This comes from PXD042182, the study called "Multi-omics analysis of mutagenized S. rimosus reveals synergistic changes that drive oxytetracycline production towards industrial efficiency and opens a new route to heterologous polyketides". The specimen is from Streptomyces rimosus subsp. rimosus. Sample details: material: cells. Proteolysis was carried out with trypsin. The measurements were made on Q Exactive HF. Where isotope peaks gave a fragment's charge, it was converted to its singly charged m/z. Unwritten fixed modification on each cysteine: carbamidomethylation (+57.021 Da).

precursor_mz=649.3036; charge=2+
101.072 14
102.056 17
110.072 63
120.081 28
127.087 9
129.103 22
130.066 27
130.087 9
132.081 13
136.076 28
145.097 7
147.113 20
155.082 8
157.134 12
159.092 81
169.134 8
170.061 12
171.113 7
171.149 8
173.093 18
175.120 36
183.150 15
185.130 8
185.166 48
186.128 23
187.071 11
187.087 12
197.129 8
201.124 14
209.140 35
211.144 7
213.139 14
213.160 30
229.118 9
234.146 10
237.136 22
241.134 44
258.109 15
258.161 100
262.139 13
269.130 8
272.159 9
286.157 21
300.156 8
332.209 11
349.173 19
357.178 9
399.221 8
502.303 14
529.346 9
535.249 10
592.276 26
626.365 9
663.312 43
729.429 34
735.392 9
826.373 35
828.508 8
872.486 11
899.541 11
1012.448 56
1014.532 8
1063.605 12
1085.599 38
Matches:
1) WVWYAGWSDK - 99%
Mods: none; Theoretical neutral mass: 1296.5928 Da; Mass error: -0.1 ppm; Matched intensity: 37%; Bonds covered: 8 of 9; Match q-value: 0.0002; Protein: NAD/NADP-dependent betaine aldehyde dehydrogenase (betB1, A0ABY3Z0Z9); Taxon: Streptomyces rimosus
Assignments:
* 129.103 = y1-18
* 130.087 = y1-17
* 136.076 = imm. Y
* 147.113 = y1
* 159.092 = imm. W
* 258.161 = a2
* 262.139 = y2
* 286.157 = b2
* 349.173 = y3
* 535.249 = y4
* 592.276 = y5
* 663.312 = y6
* 826.373 = y7
* 1012.448 = y8